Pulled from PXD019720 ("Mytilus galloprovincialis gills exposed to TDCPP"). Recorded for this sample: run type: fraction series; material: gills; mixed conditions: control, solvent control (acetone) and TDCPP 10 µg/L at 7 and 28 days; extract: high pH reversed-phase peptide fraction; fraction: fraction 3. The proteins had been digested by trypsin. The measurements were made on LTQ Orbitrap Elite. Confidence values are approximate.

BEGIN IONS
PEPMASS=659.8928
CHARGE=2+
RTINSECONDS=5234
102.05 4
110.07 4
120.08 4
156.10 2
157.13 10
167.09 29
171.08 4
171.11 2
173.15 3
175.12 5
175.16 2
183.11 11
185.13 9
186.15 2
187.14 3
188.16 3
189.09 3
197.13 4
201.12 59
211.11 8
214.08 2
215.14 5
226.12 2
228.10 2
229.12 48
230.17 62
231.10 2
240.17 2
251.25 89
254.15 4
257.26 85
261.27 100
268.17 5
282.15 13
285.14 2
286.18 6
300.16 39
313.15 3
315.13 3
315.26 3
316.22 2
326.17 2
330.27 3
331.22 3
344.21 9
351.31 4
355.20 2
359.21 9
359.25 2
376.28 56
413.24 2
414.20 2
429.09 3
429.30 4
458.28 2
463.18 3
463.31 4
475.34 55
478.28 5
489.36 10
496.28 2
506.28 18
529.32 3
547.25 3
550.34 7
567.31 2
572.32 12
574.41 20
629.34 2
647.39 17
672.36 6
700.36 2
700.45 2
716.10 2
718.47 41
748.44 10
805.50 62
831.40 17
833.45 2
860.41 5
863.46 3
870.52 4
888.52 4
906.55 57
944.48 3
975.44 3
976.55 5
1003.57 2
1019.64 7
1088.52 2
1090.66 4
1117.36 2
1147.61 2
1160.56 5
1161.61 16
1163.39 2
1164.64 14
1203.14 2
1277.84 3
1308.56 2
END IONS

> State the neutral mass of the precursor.
1317.771 Da, the result of (m/z minus 1.00728) times 2.

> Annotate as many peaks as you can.
- 102.05: a1+
- 157.13: AL-CO internal
- 171.08: TS-H2O internal
- 171.11: VA internal
- 185.13: AL internal
- 187.14: LT-CO internal
- 189.09: TS internal
- 197.13: LT-H2O internal
- 201.12: a2+
- 211.11: b2-H2O+
- 215.14: LT internal
- 229.12: b2+
- 230.17: intact tag
- 268.17: ALT-H2O internal
- 282.15: b3-H2O+
- 286.18: ALT internal
- 300.16: b3+
- 359.25: y1-NH3+
- 376.28: y1+
- 413.24: b4+
- 475.34: y2+
- 496.28: b5-H2O+
- 574.41: y3+
- 718.47: y5+
- 805.50: y6+
- 906.55: y7+
- 1019.64: y8+
- 1090.66: y9+

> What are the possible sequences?
EVALTSGSVVK[+229.1629]
Estimated confidence: almost certain, 99%

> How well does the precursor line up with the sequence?
m/z (calc) = 659.8926; error = +0.3 ppm.